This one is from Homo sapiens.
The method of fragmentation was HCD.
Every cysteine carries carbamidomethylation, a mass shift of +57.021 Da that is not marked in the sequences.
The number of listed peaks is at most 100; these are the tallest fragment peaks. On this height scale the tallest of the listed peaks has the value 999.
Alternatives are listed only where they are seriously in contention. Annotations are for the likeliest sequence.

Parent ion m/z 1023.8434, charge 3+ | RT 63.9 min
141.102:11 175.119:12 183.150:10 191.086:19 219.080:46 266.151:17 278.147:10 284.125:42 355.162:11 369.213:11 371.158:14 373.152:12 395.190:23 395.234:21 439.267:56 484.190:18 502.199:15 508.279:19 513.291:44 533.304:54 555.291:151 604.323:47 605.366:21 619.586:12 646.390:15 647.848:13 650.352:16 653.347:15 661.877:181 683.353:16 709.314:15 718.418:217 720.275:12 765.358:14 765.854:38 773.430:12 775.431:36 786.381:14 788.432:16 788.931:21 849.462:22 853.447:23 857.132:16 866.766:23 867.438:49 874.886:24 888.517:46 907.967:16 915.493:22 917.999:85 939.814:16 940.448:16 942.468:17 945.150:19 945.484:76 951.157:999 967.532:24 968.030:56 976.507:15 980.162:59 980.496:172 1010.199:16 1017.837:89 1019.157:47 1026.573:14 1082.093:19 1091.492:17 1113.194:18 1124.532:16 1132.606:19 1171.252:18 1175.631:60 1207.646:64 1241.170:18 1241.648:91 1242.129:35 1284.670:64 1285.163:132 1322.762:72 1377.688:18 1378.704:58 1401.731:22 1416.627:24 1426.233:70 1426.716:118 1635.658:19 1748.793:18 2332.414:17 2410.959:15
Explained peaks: y1 +R 175.119 | y5 533.304 | y6 +L 646.390 | y7 +E 775.431 | y8 +I 888.517 | y9 2+ +H 513.291 | y12 +PSI 1322.762 | y12 2+ 661.877 | y13 2+ +I 718.418 | y15 2+ +FD 849.462 | y16 2+ +H 917.999 | y17 2+ +V 967.532 | y21 2+ 1175.631 | y23 2+ +SM 1284.670 | y25 2+ +GE 1377.688 | y26 2+ +P 1426.233 | y26 3+ 951.157 | y27 3+ +S 980.162 | b2 +MS 219.080 | b4 +PG 373.152 | b5 +E 502.199 | b7 +SM 720.275 | b20 2+ 1091.492 | b5-H2O 484.190 | a2 191.086 | prec-H2O 3+ 1017.837 | int. PGE 284.125 | int. SPGE 371.158 | y27 3+ isotope 980.496 | y23 2+ isotope 1285.163
Ranked matches:
* MSPGESMSTDLVHFDIPSIHIELGSTLR (confidence 0.99)
Mods: none
Chemical formula: C133H213N35O44S2
Precursor mass error: +4.4 ppm
Share of listed intensity explained: 61%
Bond coverage: 17 of 27
Source protein: Rho GTPase-activating protein 44 (ARHGAP44, Q17R89)
Position in protein: 764-791
Protein's organism: Homo sapiens